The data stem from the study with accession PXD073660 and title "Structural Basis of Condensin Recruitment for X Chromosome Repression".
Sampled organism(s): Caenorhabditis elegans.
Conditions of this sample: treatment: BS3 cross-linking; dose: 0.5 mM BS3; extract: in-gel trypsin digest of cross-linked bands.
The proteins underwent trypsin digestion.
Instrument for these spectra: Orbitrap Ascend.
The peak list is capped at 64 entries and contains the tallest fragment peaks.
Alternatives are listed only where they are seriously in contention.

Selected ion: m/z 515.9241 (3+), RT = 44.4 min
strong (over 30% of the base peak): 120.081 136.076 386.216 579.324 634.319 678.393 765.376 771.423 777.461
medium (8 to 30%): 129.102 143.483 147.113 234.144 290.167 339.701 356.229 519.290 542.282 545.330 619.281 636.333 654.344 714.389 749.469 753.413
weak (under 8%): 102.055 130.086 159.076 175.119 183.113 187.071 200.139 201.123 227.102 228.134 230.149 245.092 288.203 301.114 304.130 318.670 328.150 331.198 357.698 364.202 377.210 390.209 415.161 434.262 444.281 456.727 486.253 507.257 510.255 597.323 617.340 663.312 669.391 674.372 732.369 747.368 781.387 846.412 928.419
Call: KGGLYDFE(-18.01)GYTVSK 90%
Modified residues: dehydration on E8 | Calculated monoisotopic mass: 1544.7511 Da | From protein: Mitotic chromosome and X-chromosome-associated protein mix-1 (mix-1, Q09591) | Residues: 966-979 | Organism: Caenorhabditis elegans | Measured neutral mass: 1544.750 Da
Annotation: 147.113 y1, 234.144 y2, 434.262 y4, 597.323 y5, 654.344 y6, 765.376 y7, 456.727 y8++, 356.229 b4, 519.290 b5, 634.319 b6, 781.387 b7, 129.102 y1-H2O, 130.086 y1-NH3, 636.333 y6-H2O, 318.670 y6-H2O++, 747.368 y7-H2O, 228.134 internal GGL, 120.081 immonium F, 136.076 immonium Y